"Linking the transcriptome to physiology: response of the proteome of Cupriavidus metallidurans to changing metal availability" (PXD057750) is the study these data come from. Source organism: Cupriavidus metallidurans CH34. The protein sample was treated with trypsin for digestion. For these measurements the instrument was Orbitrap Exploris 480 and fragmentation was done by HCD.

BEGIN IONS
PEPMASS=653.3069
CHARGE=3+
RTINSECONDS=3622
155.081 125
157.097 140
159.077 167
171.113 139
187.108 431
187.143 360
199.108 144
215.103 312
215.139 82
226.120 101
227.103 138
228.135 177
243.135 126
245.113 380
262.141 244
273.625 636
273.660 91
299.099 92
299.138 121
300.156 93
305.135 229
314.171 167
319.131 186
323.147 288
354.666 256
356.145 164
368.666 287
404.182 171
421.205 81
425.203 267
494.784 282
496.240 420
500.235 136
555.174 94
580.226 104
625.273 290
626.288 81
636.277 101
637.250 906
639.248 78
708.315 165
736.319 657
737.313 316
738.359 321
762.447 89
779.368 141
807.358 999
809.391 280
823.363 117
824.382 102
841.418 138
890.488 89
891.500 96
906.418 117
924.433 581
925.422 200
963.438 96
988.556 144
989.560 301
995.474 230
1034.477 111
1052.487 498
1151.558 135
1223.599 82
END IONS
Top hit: HANPC(cam)GVAVGAN(deam)ALEAYDK
Estimated probability: 99%
Modified residues: carbamidomethylation on C5 and deamidation on N12
Formula: C83H128N24O29S
Error: -0.6 ppm
Bonds covered: 14 of 18
From protein: Bifunctional purine biosynthesis protein PurH (purH, Q1LRB3)
Location: 285-303
Organism: Cupriavidus metallidurans
Observed mass: 1956.899 Da
Order not shown by the fragments: H1-N3, P4-C5, D18-K19
Peak identities:
807.36: b8
637.25: b6
736.32: b7
924.43: y8
1052.49: y10
496.24: y4
245.11: y2-NH3
738.36: y6
625.27: y5
323.15: b3
368.67: b7 2+
809.39: y7
425.20: y3
262.14: y2
995.47: y9
305.14: b3-H2O
319.13: b6 2+
228.14: int(GVA)
404.18: b8 2+
314.17: int(ALE)
157.10: int(GV)
171.11: int(VA)
1151.56: y11
243.14: int(LE)
906.42: b9
1034.48: b11
580.23: b5
963.44: b10
300.16: int(N(deam)AL)
215.14: int(LE-CO)